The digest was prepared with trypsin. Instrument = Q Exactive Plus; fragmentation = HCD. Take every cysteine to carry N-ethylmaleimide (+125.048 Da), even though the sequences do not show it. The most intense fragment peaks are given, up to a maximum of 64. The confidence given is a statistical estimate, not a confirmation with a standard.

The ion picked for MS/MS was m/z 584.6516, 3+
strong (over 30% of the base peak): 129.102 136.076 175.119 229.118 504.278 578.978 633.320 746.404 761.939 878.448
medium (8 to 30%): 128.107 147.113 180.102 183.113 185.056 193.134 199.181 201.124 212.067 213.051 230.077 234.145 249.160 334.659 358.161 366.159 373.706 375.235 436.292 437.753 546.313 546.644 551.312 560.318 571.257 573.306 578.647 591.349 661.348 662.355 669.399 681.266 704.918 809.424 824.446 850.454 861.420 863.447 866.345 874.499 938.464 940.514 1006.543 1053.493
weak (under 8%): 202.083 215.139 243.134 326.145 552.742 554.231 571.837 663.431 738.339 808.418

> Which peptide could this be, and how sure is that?
DNNARPPLKLEESIR (prob. 99%)

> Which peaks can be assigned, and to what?
175.119,y1
183.113,int. SI-H2O
201.124,int. SI
202.083,a2
212.067,b2-H2O
213.051,b2-NH3
215.139,int. LE-CO
230.077,b2
243.134,int. LE
326.145,b6-NH3^2
334.659,b6^2
373.706,y6^2
375.235,y3
436.292,int. PPLK
437.753,y7^2
504.278,y4
546.313,y14^3
546.644,y14^3+i
551.312,b10-H2O^2
554.231,b5-NH3
560.318,b10^2
571.257,b5
578.647,precursor-H2O^3
578.978,precursor-NH3^3
591.349,y10^2
633.320,y5
669.399,y11^2
704.918,y12^2
746.404,y6
761.939,y13^2
850.454,a8
861.420,b8-NH3
874.499,y7
878.448,b8
1006.543,b9